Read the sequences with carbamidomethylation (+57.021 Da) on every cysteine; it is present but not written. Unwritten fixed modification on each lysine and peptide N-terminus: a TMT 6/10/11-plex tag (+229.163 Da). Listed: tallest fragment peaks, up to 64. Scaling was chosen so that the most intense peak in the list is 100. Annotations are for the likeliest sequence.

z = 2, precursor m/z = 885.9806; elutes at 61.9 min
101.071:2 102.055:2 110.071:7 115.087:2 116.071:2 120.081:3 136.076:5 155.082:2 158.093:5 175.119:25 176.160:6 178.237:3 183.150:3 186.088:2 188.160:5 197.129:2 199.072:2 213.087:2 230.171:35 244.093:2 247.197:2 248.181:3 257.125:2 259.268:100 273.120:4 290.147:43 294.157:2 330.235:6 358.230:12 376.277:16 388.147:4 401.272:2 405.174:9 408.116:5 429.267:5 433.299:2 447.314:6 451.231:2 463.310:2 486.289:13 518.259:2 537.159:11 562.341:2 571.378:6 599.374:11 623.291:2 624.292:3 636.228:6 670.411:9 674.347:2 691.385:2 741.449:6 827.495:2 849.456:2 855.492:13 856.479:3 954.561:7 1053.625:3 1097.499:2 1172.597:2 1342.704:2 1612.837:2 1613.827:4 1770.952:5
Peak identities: 175.119: y(1) +R, 290.147: y(2) +D, 405.174: y(3) +N(deam), 518.259: y(4) +I, 1172.597: y(11), 1342.704: y(13) +GI, 358.230: b(1) +Q, 429.267: b(2) +A, 486.289: b(3) +G, 599.374: b(4) +I, 670.411: b(5) +A, 741.449: b(6) +A, 855.492: b(7) +N, 954.561: b(8) +V, 1053.625: b(9) +V, 158.093: y(1)-NH3, 273.120: y(2)-NH3, 388.147: y(3)-NH3, 330.235: a(1), 401.272: a(2), 571.378: a(4), 827.495: a(7), 1770.952: prec, 257.125: AAN internal, 101.071: Imm-Q, 102.055: Imm-E, 230.171: tag ion
Peptide matches:
- QAGIAANVVAEIN(deam)DR [0.99]
Mods: deamidation on N13
Elemental formula: C72[13C]4H128N21[15N]O26
Precursor mass error: -0.5 ppm
Source protein: Pyruvate dehydrogenase E1 component subunit beta (pdhB, P21882)
Protein positions: 266-280
Precursor neutral mass: 1769.947 Da
Order not shown by the fragments: A10-E11

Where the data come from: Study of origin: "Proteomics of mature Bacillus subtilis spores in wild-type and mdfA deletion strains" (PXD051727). Organism: Bacillus subtilis PY79. Recorded for this sample: strain: PY79; material: mature spores; extract: high pH reversed-phase peptide fraction; fraction: 1. Digestion protease: trypsin. Instrument used: Orbitrap Fusion.